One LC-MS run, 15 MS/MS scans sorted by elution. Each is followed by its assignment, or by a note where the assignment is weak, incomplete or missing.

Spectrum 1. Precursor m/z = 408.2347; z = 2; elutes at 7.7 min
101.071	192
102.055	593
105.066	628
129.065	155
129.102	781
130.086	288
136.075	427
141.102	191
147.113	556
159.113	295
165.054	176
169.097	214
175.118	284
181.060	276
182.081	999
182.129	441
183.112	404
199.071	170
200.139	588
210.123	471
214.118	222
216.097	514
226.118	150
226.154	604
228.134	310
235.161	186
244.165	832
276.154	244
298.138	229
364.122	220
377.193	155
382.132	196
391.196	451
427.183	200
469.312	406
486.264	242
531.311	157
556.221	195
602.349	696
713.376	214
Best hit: NVAAAIEK
Estimated confidence: 90%
Monoisotopic mass: 814.4549 Da | Share of listed intensity explained: 24% | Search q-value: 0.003 | Residues the ladder does not order: N1-V2, A4-I6
Annotated peaks: 102.055 imm E, 129.102 y1-H2O, 130.086 y1-NH3, 147.113 y1, 214.118 b2, 276.154 y2, 531.311 y5, 602.349 y6

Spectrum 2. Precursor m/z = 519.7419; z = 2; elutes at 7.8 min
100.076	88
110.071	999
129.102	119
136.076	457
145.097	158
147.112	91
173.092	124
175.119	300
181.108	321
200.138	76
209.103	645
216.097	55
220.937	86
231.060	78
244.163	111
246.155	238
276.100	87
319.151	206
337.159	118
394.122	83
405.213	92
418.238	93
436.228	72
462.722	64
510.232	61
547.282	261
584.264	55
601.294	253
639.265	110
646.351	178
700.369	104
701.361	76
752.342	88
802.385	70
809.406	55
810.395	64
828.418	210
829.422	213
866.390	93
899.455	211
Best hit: ATNLEM(ox)ESK
Estimated confidence: 90%
Monoisotopic mass: 1037.4699 Da | Share of listed intensity explained: 11% | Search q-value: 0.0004 | Residues the ladder does not order: A1-T2, E5-S8
Annotated peaks: 129.102 y1-H2O, 145.097 a2, 147.112 y1, 173.092 b2, 639.265 y5, 752.342 y6, 866.390 y7
Likely interfering peptide: HAQVPEEAR [z=2] - 175.119 y1, 209.103 b2, 246.155 y2, 337.159 b3, 436.228 b4, 601.294 y5, 828.418 y7, 899.455 y8

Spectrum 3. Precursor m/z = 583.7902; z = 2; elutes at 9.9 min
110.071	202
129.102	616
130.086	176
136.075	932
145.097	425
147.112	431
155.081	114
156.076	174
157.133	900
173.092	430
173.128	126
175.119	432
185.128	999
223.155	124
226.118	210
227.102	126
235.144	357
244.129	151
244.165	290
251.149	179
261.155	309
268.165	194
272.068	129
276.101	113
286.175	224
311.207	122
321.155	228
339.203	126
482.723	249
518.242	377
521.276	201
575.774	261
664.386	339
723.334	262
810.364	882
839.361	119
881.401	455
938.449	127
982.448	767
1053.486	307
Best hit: IATASSDC(cam)TIK
Estimated confidence: 99%
Monoisotopic mass: 1165.5649 Da | Share of listed intensity explained: 64% | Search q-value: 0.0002 | Residues the ladder does not order: S6-D7, C8-I10
Annotated peaks: 129.102 y1-H2O, 130.086 y1-NH3, 145.097 int(AT-CO), 147.112 y1, 155.081 int(AT-H2O), 157.133 a2, 173.092 int(AT), 185.128 b2, 226.118 int(ATA-H2O), 244.129 int(ATA), 268.165 b3-H2O, 286.175 b3, 339.203 b4-H2O, 482.723 y9-H2O^2, 518.242 y10-H2O^2, 521.276 y4, 723.334 y6, 810.364 y7, 881.401 y8, 982.448 y9, 1053.486 y10

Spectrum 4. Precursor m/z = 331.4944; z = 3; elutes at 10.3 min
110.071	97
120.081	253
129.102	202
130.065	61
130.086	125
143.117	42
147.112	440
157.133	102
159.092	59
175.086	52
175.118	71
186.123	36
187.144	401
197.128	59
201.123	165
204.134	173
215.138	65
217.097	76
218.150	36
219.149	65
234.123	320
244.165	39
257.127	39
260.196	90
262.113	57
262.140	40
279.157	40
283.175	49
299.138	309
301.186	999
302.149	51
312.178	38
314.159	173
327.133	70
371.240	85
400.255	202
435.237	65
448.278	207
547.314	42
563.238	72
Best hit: HDIEWHR
Estimated confidence: 60%
Other contenders: none of these (40%)
Annotated peaks: 110.071 imm H, 159.092 imm W, 175.118 y1, 312.178 y2, 314.159 y4^2

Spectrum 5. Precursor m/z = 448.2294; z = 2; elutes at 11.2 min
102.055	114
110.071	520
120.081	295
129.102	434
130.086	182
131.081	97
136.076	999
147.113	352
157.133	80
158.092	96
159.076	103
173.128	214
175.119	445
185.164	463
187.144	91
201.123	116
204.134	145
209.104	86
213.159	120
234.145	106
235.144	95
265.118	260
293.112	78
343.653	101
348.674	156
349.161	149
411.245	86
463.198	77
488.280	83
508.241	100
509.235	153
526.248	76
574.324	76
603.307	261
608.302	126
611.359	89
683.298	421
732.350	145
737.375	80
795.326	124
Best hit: ASYENIAK
Estimated confidence: 90%
Monoisotopic mass: 894.4447 Da | Share of listed intensity explained: 33% | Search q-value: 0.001 | Residues the ladder does not order: A1-S2, E4-A7
Annotated peaks: 102.055 imm E, 129.102 y1-H2O, 130.086 y1-NH3, 131.081 a2, 136.076 imm Y, 147.113 y1, 159.076 b2, 201.123 y2-NH3, 574.324 y5, 737.375 y6

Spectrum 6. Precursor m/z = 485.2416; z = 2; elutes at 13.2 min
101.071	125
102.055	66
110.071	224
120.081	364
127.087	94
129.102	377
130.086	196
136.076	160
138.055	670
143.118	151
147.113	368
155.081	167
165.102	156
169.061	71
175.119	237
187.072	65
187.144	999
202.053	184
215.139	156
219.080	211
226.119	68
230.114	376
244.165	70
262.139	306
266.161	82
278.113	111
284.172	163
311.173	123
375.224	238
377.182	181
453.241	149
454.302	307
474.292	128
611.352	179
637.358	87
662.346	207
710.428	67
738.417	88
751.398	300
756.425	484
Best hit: AM(ox)NYVIDK
Estimated confidence: 99%
Monoisotopic mass: 968.4637 Da | Share of listed intensity explained: 33% | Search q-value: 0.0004 | Residues the ladder does not order: A1-M2
Annotated peaks: 129.102 y1-H2O, 130.086 y1-NH3, 136.076 imm Y, 147.113 y1, 155.081 b2-CH4SO, 219.080 b2, 262.139 y2, 375.224 y3, 377.182 int(NYV), 453.241 prec-CH4SO^2, 474.292 y4, 637.358 y5, 751.398 y6

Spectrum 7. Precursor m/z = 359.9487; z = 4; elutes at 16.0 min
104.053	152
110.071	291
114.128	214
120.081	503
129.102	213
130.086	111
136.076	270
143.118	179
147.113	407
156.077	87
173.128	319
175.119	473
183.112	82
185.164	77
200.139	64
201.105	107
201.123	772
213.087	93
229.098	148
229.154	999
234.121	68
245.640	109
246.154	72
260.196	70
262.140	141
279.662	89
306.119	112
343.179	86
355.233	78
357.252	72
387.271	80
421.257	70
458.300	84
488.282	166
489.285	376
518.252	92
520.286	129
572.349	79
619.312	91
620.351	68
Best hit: QGHIVTNYHVIR
Estimated confidence: 60%
Other contenders: none of these (40%)
Annotated peaks: 110.071 imm H, 136.076 imm Y, 175.119 y1, 306.119 b3-NH3, 387.271 y3, 619.312 b6-NH3

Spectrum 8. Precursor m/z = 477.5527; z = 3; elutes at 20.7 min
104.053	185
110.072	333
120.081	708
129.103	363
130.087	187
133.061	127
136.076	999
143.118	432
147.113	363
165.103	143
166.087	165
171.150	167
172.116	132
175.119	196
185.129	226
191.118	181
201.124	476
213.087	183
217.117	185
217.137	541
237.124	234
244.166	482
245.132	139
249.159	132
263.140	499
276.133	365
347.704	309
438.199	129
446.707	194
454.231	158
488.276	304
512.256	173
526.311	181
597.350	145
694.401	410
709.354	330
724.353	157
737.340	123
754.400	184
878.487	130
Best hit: EDYLEC(cam)LHHSK
Estimated confidence: 60%
Other contenders: none of these (40%)
Annotated peaks: 110.072 imm H, 129.103 y1-H2O, 130.087 y1-NH3, 136.076 imm Y, 147.113 y1, 217.117 y2-NH3, 446.707 y7-H2O^2, 512.256 y8^2

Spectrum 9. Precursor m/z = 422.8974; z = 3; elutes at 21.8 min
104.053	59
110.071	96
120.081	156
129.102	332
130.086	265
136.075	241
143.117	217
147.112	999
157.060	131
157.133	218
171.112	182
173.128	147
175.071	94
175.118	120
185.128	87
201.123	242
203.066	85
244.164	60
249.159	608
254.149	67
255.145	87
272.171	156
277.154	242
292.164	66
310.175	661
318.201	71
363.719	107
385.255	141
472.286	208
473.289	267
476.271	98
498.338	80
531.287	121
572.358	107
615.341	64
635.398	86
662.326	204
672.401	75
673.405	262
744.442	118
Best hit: SDLSTQHILPR
Estimated confidence: 90%
Monoisotopic mass: 1265.6728 Da | Share of listed intensity explained: 15% | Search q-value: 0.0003 | Residues the ladder does not order: S1-D2, S4-Q6
Annotated peaks: 110.071 imm H, 175.071 a2, 175.118 y1, 203.066 b2, 255.145 y2-NH3, 272.171 y2, 318.201 y5^2, 385.255 y3, 476.271 y8^2, 498.338 y4, 635.398 y5

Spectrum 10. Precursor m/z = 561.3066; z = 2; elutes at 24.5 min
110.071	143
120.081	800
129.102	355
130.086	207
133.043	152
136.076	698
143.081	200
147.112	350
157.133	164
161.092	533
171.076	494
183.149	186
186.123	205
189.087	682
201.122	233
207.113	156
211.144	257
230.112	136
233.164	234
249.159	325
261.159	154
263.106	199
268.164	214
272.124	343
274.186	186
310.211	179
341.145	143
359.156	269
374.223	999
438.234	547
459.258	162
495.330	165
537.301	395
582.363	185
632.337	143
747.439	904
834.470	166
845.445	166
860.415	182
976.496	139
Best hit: YIDHSFVLK
Estimated confidence: 90%
Monoisotopic mass: 1120.5917 Da | Share of listed intensity explained: 25% | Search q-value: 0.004 | Residues the ladder does not order: Y1-I2, D3-L8
Annotated peaks: 110.071 imm H, 120.081 imm F, 129.102 y1-H2O, 130.086 y1-NH3, 136.076 imm Y, 147.112 y1, 249.159 a2, 845.445 y7

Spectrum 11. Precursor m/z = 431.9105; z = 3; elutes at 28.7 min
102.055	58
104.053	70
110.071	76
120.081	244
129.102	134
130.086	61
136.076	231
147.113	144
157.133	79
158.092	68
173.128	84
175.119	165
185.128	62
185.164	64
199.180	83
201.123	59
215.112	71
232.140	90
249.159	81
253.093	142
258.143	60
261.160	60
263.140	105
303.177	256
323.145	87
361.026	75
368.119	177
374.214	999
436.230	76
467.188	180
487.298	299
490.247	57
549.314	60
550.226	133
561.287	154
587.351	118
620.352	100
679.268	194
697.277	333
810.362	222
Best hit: NAHLIAIADVEK
Estimated confidence: 99%
Monoisotopic mass: 1292.7089 Da | Share of listed intensity explained: 20% | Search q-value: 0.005 | Residues the ladder does not order: N1-H3, D9-E11
Annotated peaks: 102.055 imm E, 110.071 imm H, 129.102 y1-H2O, 130.086 y1-NH3, 147.113 y1, 158.092 a2, 258.143 y2-H2O, 323.145 b3, 436.230 b4, 490.247 y4, 549.314 b5, 561.287 y5, 620.352 b6
Likely interfering peptide: DHDVTELIAAGR [z=3] - 175.119 y1, 232.140 y2, 253.093 b2, 303.177 y3, 368.119 b3, 374.214 y4, 467.188 b4, 487.298 y5, 697.277 b6, 810.362 b7

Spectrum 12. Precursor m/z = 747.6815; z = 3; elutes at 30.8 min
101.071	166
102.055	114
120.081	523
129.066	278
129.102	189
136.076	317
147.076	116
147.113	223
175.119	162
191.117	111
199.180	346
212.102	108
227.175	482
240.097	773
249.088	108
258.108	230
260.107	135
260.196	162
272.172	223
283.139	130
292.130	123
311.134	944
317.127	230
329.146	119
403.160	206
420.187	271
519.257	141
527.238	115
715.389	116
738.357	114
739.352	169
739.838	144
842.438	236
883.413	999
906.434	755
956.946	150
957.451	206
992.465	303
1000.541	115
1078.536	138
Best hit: EQAFPERPGEPEC(cam)QYYLK
Estimated confidence: 90%
Monoisotopic mass: 2240.0208 Da | Share of listed intensity explained: 53% | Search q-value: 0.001 | Residues the ladder does not order: E1-Q2, P5-Y16
Annotated peaks: 101.071 imm Q, 102.055 a1, 120.081 imm F, 129.102 y1-H2O, 136.076 imm Y, 147.113 y1, 240.097 b2-H2O, 258.108 b2, 260.196 y2, 292.130 int(QY), 311.134 b3-H2O, 329.146 b3, 883.413 y14^2, 956.946 y15^2, 957.451 y15^2+i, 992.465 y16^2

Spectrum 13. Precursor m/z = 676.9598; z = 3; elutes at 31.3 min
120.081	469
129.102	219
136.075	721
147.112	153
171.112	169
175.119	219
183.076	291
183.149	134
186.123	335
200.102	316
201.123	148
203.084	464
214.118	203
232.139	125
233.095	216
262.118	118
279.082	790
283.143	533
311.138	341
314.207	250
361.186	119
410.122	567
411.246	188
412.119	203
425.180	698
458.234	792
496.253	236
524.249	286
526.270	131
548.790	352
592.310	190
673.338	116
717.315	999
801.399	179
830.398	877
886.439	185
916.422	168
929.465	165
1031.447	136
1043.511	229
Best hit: AQGGSYGETFDDGAFDHVR
Estimated confidence: 90%
Monoisotopic mass: 2027.8609 Da | Share of listed intensity explained: 23% | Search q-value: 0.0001 | Residues the ladder does not order: A1-Q2, G3-F10, G13-A14, H17-V18
Annotated peaks: 120.081 imm F, 136.075 imm Y, 175.119 y1, 183.076 b2-NH3, 200.102 b2, 411.246 y3, 526.270 y4, 673.338 y5, 801.399 y7, 916.422 y8, 1031.447 y9
Likely interfering peptide: YFNVIGSDPEGR [z=2] - 232.139 y2, 311.138 b2, 425.180 b3, 458.234 y4, 524.249 b4, 717.315 y7, 830.398 y8, 929.465 y9, 1043.511 y10

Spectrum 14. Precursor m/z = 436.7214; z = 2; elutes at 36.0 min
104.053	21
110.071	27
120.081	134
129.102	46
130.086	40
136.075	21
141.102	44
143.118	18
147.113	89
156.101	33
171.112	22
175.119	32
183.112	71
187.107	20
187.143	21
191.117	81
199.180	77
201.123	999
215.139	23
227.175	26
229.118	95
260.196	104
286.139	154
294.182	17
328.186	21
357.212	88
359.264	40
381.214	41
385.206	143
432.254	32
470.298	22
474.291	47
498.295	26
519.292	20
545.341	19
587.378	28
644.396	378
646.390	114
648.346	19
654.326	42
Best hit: AFC(cam)ISFK
Estimated confidence: 90%
Monoisotopic mass: 871.4262 Da | Share of listed intensity explained: 15% | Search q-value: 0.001 | Residues the ladder does not order: A1-F2, C3-I4
Annotated peaks: 120.081 imm F, 129.102 y1-H2O, 130.086 y1-NH3, 147.113 y1, 191.117 a2, 294.182 y2, 381.214 y3, 654.326 y5
Likely interfering peptide: DLGLDVIK [z=2] - 229.118 b2, 260.196 y2, 286.139 b3, 359.264 y3, 474.291 y4, 587.378 y5, 644.396 y6

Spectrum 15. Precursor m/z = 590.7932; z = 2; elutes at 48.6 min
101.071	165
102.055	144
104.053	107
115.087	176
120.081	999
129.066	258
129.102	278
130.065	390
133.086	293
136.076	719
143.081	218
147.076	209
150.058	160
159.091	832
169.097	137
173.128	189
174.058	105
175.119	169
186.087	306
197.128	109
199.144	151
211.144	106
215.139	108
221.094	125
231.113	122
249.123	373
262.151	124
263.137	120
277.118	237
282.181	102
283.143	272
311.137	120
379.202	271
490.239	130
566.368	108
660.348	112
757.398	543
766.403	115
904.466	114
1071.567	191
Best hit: EFFPAVWER
Estimated confidence: 98%
Monoisotopic mass: 1179.5713 Da | Share of listed intensity explained: 43% | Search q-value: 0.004 | Residues the ladder does not order: E1-F2, A5-V6, W7-E8
Annotated peaks: 102.055 a1, 120.081 imm F, 159.091 imm W, 169.097 int(PA), 175.119 y1, 249.123 a2, 277.118 b2, 379.202 y6^2, 490.239 y3, 660.348 y5, 757.398 y6, 904.466 y7

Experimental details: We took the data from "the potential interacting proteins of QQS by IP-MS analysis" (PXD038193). Sample organism: Arabidopsis thaliana. Sample details: material: anthers; time: flower stage 12-15; genotype: wild type; extract: anti-FLAG immunoprecipitation. Protein digestion was performed with trypsin. Note that the data were acquired on LTQ with HCD fragmentation.